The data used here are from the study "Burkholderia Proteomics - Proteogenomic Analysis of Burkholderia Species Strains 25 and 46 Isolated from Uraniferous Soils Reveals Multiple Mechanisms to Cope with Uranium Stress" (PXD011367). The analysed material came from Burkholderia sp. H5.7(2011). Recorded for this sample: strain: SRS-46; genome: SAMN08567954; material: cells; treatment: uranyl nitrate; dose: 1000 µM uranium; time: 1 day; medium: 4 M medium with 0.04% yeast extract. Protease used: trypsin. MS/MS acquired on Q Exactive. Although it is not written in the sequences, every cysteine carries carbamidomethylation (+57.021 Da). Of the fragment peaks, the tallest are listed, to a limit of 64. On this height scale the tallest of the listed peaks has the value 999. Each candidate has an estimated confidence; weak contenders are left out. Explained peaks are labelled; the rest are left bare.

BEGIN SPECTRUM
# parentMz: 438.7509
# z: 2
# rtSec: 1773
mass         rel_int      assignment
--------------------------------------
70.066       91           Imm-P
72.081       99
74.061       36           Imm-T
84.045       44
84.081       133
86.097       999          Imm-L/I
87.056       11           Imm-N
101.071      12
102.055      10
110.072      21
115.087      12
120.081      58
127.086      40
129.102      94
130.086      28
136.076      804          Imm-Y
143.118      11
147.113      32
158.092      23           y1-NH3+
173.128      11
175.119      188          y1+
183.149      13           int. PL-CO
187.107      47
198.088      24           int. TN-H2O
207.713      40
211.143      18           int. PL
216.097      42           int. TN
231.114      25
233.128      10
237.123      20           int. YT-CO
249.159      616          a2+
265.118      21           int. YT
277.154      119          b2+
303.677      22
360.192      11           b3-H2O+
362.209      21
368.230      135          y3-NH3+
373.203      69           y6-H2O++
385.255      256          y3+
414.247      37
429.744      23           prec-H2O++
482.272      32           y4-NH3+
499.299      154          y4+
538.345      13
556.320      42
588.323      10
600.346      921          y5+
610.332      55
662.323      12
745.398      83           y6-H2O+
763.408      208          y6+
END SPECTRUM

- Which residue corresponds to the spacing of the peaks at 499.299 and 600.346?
  gap=101.047; residue=threonine (T); residue mass=101.048

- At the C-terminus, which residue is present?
  The residue is arginine (R).

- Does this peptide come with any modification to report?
  Modifications to report: none.

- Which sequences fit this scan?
  LYTNPLR - 99%